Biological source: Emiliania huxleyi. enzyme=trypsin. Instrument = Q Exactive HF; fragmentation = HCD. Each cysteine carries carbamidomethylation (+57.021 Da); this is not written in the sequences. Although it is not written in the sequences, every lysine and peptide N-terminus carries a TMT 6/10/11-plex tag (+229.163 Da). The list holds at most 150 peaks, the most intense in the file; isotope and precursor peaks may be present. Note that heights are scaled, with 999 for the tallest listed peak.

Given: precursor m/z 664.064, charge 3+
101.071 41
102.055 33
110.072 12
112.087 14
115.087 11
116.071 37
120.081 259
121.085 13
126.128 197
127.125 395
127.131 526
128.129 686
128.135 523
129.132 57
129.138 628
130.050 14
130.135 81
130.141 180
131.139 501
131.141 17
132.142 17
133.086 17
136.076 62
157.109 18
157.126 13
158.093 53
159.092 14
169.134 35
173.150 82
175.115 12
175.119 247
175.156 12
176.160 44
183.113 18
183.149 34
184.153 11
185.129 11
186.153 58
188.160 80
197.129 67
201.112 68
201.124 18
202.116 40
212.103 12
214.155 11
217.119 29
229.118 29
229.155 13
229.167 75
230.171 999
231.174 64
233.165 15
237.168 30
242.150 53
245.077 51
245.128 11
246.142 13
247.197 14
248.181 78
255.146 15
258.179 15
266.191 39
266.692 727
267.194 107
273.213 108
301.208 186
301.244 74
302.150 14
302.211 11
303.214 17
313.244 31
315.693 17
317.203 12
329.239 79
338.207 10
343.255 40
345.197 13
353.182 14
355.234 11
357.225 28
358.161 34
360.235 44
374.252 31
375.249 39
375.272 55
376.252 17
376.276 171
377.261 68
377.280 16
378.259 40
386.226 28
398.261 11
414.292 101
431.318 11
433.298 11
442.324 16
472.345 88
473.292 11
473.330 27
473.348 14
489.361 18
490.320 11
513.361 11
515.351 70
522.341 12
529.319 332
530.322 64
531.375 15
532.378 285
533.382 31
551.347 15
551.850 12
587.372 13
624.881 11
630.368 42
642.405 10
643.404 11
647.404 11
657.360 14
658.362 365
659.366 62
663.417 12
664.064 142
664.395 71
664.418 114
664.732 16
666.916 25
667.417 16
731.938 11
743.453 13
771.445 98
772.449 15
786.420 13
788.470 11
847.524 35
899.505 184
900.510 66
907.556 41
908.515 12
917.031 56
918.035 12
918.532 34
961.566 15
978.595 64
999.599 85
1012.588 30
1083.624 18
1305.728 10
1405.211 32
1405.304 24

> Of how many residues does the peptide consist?
It has 13 residues.

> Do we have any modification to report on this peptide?
No modifications to list.

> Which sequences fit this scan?
ALDELQLAFLDKR
Assignment confidence: confident

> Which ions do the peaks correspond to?
| m/z | ion |
|---|---|
| 175.119 | y_1 |
| 532.378 | y_2 |
| 266.692 | y_2++ |
| 647.404 | y_3 |
| 907.556 | y_5 |
| 978.595 | y_6 |
| 666.916 | y_9++ |
| 301.208 | b_1 |
| 414.292 | b_2 |
| 529.319 | b_3 |
| 658.362 | b_4 |
| 771.445 | b_5 |
| 899.505 | b_6 |
| 1012.588 | b_7 |
| 1083.624 | b_8 |
| 157.109 | y_1-H2O |
| 158.093 | y_1-NH3 |
| 515.351 | y_2-NH3 |
| 258.179 | y_2-NH3++ |
| 315.693 | y_3-NH3++ |
| 961.566 | y_6-NH3 |
| 273.213 | a_1 |
| 630.368 | a_4 |
| 743.453 | a_5 |
| 664.064 | parent+++ |
| 185.129 | int. LA |
| 201.124 | int. LD-CO |
| 214.155 | int. LQ-CO |
| 229.118 | int. LD |
| 242.150 | int. LQ |
| 245.077 | int. DE |
| 355.234 | int. LQL |
| 358.161 | int. LDE |
| 473.292 | int. DK |
| 101.071 | imm(Q) |
| 102.055 | imm(E) |
| 112.087 | imm(R-NH3) |
| 120.081 | imm(F) |
| 230.171 | intact tag |
| 126.128 | reporter |
| 127.125 | reporter |
| 127.131 | reporter |
| 128.129 | reporter |
| 128.135 | reporter |
| 129.132 | reporter |
| 129.138 | reporter |
| 130.135 | reporter |
| 130.141 | reporter |
| 131.139 | reporter |
| 131.141 | reporter |
| 121.085 | imm(F) M+1 |
| 132.142 | reporter M+1 |
| 231.174 | intact tag M+1 |
| 267.194 | y_2++ M+1 |
| 302.211 | b_1 M+1 |
| 530.322 | b_3 M+1 |
| 533.382 | y_2 M+1 |
| 659.366 | b_4 M+1 |
| 664.395 | parent+++ M+1 |
| 664.732 | parent+++ M+2 |
| 667.417 | y_9++ M+1 |
| 772.449 | b_5 M+1 |
| 900.510 | b_6 M+1 |

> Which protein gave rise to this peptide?
Acetyl-CoA carboxylase (EHUX00137_LOCUS42096, A0A7S3X210), residues 1349 to 1361; it is shared, with other genes numbering 1.

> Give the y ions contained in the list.
y1, y2, y3, y5, y6 and y9.

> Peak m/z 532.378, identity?
The ion at m/z 532.378 is y_2, corresponding to the last 2 residues (KR), charge 1+.

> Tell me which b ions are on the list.
b1, b2, b3, b4, b5, b6, b7 and b8.